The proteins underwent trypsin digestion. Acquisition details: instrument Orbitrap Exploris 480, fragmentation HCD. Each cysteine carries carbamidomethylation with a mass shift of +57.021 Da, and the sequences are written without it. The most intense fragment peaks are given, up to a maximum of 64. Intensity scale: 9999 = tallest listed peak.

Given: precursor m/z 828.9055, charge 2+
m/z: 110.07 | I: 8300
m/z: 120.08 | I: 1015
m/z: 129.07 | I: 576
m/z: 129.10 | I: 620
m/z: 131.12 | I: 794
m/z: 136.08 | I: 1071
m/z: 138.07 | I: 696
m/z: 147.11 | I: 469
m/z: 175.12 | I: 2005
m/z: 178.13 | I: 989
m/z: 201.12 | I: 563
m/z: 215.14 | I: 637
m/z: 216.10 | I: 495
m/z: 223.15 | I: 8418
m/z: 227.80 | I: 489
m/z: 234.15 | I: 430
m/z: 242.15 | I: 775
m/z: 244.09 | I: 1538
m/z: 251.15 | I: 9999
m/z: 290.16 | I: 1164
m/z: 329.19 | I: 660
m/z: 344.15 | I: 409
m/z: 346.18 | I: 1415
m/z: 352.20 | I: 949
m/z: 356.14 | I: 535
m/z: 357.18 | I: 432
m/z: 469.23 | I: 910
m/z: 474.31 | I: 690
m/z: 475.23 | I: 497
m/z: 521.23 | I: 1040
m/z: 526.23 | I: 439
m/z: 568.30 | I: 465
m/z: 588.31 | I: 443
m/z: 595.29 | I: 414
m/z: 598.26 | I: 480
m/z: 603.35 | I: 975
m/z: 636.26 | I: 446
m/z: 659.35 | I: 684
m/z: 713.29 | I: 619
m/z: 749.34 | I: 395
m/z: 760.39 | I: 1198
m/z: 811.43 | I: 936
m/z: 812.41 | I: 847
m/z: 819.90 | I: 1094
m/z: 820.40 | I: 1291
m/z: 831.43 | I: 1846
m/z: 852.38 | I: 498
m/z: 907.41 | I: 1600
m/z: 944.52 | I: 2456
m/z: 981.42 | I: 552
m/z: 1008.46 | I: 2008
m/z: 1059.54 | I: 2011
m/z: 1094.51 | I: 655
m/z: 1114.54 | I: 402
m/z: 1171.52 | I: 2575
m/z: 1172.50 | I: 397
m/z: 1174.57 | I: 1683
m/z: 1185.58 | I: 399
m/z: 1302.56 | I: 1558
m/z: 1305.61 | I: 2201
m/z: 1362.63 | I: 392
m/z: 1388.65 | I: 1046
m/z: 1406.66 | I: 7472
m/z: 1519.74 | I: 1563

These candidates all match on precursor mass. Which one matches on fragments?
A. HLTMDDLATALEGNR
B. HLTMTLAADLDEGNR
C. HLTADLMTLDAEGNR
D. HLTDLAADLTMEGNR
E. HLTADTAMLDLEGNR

A, HLTMDDLATALEGNR. How many b and y ions match? 17 for A, 9 for B, 8 for C, 9 for D and 9 for E.

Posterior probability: 99%
Annotation: y1 (175.12) | y3 (346.18) | y4 (475.23) | y5 (588.31) | y6 (659.35) | y7 (760.39) | y8 (831.43) | y9 (944.52) | y10 (1059.54) | y11 (1174.57) | y12 (1305.61) | y13 (1406.66) | y14 (1519.74) | b2 (251.15) | b3 (352.20) | b5 (598.26) | b6 (713.29) | y13-H2O (1388.65) | a2 (223.15) | precursor-H2O++ (819.90) | precursor-NH3++ (820.40) | internal-LT (215.14) | imm. H (110.07)